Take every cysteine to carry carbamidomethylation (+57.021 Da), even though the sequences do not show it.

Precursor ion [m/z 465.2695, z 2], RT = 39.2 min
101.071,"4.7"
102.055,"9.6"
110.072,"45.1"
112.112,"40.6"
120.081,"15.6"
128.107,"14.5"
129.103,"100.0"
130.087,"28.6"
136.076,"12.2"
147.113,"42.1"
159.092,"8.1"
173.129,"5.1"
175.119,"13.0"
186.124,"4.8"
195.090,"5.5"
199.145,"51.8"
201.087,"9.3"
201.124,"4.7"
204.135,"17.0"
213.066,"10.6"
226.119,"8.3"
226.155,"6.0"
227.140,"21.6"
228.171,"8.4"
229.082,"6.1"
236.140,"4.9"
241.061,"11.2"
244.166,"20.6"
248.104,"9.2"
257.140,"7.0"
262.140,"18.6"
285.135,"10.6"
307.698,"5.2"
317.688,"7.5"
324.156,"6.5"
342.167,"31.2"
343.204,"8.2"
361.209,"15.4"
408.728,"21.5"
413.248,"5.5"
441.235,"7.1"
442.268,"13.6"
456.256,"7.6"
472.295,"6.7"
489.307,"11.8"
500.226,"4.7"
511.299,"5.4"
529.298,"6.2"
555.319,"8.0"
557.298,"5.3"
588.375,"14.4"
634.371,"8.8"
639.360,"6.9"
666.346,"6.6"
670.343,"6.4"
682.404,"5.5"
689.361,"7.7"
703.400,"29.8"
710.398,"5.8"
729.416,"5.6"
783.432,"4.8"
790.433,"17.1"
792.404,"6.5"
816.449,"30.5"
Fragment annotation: 112.11 -> a1 | 129.10 -> y1-H2O | 130.09 -> y1-NH3 | 147.11 -> y1 | 199.15 -> a2 | 227.14 -> b2 | 262.14 -> y2 | 324.16 -> b3-H2O | 342.17 -> b3 | 361.21 -> y3 | 441.24 -> b4 | 442.27 -> internal DVKV | 489.31 -> y4 | 588.38 -> y5 | 703.40 -> y6 | 783.43 -> b7 | 790.43 -> y7
Top candidate: [Delta:H(2)C(2)]-ISDVKVDK
Posterior probability: 0.55
Measured neutral mass: 928.524 Da

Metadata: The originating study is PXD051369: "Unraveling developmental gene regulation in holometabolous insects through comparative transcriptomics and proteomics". The sample was prepared from Bombyx mori. Recorded for this sample: material: whole animal; time: pupa, day 3 post-pupation; stage: pupa. The peptides come from proteins digested with trypsin. MS2 spectra: HCD, acquired on Orbitrap Exploris 480.